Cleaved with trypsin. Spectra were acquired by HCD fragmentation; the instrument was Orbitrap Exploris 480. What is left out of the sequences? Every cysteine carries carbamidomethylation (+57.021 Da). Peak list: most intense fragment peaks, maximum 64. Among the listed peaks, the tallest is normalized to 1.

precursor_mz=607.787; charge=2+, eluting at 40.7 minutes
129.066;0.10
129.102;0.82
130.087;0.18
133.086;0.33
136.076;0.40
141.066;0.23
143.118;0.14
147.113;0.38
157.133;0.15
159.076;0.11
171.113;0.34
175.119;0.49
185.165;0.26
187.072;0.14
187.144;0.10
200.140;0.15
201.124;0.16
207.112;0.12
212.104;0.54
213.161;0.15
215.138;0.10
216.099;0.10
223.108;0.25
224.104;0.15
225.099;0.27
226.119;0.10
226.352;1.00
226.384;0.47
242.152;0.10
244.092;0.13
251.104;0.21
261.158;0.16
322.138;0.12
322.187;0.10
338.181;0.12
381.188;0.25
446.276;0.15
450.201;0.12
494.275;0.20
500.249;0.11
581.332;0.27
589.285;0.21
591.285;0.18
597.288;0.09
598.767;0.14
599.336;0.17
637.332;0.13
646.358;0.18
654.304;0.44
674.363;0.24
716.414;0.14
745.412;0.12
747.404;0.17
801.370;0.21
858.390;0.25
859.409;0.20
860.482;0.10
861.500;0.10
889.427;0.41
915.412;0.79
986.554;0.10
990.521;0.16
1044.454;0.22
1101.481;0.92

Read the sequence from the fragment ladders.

The precursor, m/z 607.787 with charge state 2+, has neutral mass 1213.559 Da.

For the y series, read from the C-terminus and start from water plus a proton (19.018):
y1 175.119: +156.101 = R
y2 338.181: +163.062 = Y
y4 597.288: +259.107 = a mass that would fit C(+57.02) + V, or M + Q
y5 654.304: +57.016 = G
y6 801.370: +147.066 = F
y7 858.390: +57.020 = G
y8 915.412: +57.022 = G
y9 1044.454: +129.042 = E
y10 1101.481: +57.027 = G
Gap from the last y ion to MH+: 113.09 = L/I

Combined: LGEGGFG{259.107}YR. These steps give only the mass of each gap. L is written for L/I.

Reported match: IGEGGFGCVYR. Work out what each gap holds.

- C(cam)V: calculated 259.099, observed 259.107
The whole peptide comes to 1213.555 Da, against 1213.559 measured.

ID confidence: 0.99
What each peak is:
175.12: y1
338.18: y2
597.29: y4
654.30: y5
801.37: y6
858.39: y7
915.41: y8
1044.45: y9
1101.48: y10
171.11: b2
143.12: a2
244.09: int. GEG
136.08: Y immonium